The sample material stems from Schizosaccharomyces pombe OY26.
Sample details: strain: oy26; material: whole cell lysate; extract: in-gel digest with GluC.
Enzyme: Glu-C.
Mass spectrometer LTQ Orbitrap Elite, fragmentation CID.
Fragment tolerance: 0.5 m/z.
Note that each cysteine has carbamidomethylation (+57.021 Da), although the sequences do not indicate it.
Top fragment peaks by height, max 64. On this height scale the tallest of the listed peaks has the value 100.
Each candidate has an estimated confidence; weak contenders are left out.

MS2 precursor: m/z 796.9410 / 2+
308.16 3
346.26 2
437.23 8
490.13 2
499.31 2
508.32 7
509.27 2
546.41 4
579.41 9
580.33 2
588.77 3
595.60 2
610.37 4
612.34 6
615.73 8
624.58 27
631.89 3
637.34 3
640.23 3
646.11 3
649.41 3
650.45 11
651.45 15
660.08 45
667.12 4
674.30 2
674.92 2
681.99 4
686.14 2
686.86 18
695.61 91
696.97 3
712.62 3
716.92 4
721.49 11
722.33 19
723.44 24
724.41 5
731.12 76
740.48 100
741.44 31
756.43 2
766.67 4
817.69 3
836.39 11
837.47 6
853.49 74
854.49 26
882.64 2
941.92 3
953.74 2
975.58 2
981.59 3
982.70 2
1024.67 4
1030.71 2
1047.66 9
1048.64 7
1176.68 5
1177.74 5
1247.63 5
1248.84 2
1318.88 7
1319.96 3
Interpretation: QITRIQPPIEAAAAN
ID confidence: 99%
Chemical formula: C69H117N21O22 | Bond coverage: 10 of 14 | Observed mass: 1591.867 Da | Residues whose order the peaks leave open: Q1-R4, P8-I9
Annotation:
m/z 346.26: y4
m/z 546.41: y6 +EA
m/z 756.43: y8 +PI
m/z 853.49: y9 +P
m/z 981.59: y10 +Q
m/z 499.31: b4
m/z 612.34: b5 +I
m/z 740.48: b6 +Q
m/z 1047.66: b9 +PPI
m/z 1176.68: b10 +E
m/z 1247.63: b11 +A
m/z 624.58: b11++
m/z 1318.88: b12 +A
m/z 660.08: b12++
m/z 695.61: b13++ +A
m/z 731.12: b14++ +A
m/z 836.39: y9-NH3
m/z 723.44: b6-NH3
m/z 1030.71: b9-NH3
m/z 724.41: b6-NH3 isotope
m/z 741.44: b6 isotope
m/z 854.49: y9 isotope
m/z 1319.96: b12 isotope